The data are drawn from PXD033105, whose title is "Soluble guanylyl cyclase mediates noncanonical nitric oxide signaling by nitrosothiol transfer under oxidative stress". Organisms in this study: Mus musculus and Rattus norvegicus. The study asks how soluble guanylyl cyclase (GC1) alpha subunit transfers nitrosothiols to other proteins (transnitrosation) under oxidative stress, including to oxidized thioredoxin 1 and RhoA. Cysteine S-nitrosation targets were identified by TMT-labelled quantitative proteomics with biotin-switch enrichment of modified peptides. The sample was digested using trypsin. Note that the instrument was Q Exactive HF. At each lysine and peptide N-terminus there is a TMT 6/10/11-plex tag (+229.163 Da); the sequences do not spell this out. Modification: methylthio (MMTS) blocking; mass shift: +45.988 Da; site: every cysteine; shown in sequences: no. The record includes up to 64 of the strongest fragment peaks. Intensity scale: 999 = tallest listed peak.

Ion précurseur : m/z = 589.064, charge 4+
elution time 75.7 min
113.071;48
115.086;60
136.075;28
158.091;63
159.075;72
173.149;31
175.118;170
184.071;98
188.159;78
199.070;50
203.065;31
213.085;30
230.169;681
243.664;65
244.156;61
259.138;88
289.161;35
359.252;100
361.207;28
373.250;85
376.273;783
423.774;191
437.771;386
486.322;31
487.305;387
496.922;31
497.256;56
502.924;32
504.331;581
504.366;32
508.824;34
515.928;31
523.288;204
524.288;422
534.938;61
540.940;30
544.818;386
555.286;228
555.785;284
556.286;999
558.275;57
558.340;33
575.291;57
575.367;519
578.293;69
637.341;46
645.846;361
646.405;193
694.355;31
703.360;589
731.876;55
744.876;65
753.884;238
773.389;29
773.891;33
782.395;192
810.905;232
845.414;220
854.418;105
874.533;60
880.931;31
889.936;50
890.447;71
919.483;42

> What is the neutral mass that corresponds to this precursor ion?
The expression (m/z − 1.00728) × 4 evaluates to 2352.227 Da.

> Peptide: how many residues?
17 residues long.

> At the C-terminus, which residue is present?
The residue is lysine (K).

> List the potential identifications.
KSAEVDSDDTGGSAAQK (0.99)

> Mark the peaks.
ion	m/z
y1+	376.27
y2+	504.33
y3+	575.37
y4+	646.41
b3++	373.25
b4+	874.53
b4++	437.77
b5++	487.31
b6++	544.82
b8++	645.85
b9++	703.36
b10++	753.88
b11++	782.40
b12++	810.91
b13++	854.42
b14++	889.94
y2-H2O+	486.32
y2-NH3++	244.16
y3-NH3+	558.34
b9-H2O++	694.36
b10-H2O++	744.88
b11-H2O++	773.39
b13-H2O++	845.41
b14-H2O++	880.93
internal SA	159.08
internal DS	203.07
intact tag	230.17
b11-H2O++ isotope	773.89

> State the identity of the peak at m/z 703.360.
Ion b9++ is the peak at m/z 703.360: the first 9 residues (KSAEVDSDD), charge 2+.

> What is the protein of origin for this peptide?
Kinesin-1 heavy chain (Kif5b, Q61768, Mus musculus), residues 813 to 829 (shared; other genes: 1).

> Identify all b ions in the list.
b3, b4, b5, b6, b8, b9, b10, b11, b12, b13 and b14.